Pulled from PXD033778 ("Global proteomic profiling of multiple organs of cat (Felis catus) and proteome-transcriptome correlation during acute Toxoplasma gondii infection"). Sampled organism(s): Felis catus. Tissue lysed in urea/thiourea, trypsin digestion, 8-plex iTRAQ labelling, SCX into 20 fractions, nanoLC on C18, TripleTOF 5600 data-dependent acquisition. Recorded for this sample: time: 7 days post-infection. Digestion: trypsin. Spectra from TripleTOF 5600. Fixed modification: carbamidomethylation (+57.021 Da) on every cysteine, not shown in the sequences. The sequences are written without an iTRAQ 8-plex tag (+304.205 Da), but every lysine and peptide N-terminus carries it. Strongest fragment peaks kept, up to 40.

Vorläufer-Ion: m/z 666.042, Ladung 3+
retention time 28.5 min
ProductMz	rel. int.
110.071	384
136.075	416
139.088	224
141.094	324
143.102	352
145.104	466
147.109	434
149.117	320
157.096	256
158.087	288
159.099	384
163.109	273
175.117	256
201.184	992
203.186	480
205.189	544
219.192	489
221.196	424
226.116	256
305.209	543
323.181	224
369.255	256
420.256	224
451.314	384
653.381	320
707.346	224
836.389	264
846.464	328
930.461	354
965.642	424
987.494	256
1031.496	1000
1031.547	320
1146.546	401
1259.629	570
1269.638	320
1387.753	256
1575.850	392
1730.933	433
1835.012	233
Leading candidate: KLDTGGYYITTR - 90%
Share of listed intensity explained: 28%
Bonds covered: 5 of 11
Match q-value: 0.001
Order not fixed by the main ion series: G5-T11
Annotated peaks: y(1) = 175.117, y(8) = 930.461, y(9) = 1031.496, y(10) = 1146.546, y(11) = 1259.629, b(1)^2 = 369.255, b(3) = 965.642, imm. Y = 136.075, whole tag = 305.209